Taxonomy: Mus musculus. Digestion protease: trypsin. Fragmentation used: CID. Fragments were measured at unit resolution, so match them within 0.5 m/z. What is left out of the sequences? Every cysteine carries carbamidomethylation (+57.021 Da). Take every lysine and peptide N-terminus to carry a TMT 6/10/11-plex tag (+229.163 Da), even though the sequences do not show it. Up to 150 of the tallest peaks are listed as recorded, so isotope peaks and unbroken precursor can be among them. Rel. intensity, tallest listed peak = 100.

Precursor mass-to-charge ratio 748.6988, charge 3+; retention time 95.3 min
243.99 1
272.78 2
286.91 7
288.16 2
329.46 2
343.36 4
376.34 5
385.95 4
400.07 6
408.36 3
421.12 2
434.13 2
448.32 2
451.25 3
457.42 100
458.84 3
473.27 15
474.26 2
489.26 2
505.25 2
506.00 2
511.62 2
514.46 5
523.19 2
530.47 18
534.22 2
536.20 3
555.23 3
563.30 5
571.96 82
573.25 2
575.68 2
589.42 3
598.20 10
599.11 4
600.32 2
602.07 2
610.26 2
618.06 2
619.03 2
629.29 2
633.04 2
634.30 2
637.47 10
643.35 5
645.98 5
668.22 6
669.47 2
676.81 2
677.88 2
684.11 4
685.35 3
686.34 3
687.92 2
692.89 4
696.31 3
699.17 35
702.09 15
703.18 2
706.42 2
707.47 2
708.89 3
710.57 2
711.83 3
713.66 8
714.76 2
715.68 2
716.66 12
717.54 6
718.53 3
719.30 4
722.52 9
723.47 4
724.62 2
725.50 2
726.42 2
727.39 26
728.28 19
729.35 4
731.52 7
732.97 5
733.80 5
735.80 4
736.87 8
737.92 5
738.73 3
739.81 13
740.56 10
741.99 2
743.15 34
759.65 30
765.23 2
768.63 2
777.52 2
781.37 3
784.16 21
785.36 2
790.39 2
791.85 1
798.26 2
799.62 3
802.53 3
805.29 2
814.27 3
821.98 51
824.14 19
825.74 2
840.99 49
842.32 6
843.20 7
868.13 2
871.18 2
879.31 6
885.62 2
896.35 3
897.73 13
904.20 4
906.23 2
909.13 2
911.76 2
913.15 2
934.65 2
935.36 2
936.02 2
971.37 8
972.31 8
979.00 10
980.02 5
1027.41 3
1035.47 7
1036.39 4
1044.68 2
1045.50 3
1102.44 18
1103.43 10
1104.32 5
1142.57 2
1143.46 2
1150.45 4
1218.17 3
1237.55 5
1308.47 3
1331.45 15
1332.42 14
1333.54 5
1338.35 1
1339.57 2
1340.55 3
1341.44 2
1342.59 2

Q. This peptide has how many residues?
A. Peptide length = 16 residues.

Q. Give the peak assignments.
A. 451.25 [y3], 598.20 [y4], 727.39 [y5], 842.32 [y6], 971.37 [y7], 1102.44 [y8], 1331.45 [y10], 457.42 [b6²⁺], 1027.41 [b7], 1142.57 [b8], 571.96 [b8²⁺], 637.47 [b9²⁺], 702.09 [b10²⁺], 759.65 [b11²⁺], 824.14 [b12²⁺], 897.73 [b13²⁺], 979.00 [b14²⁺], 1035.47 [b15²⁺], 555.23 [b3-NH3], 781.37 [b5-NH3], 599.11 [y4+i], 1103.43 [y8+i], 1143.46 [b8+i], 1332.42 [y10+i]

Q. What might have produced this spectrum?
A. RGEIIDNDMEDEFYLR
Confidence: 99%
Alternatives: nothing close

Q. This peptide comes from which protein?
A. Beta-catenin-like protein 1 (Ctnnbl1, Q9CWL8), residues 469 to 484.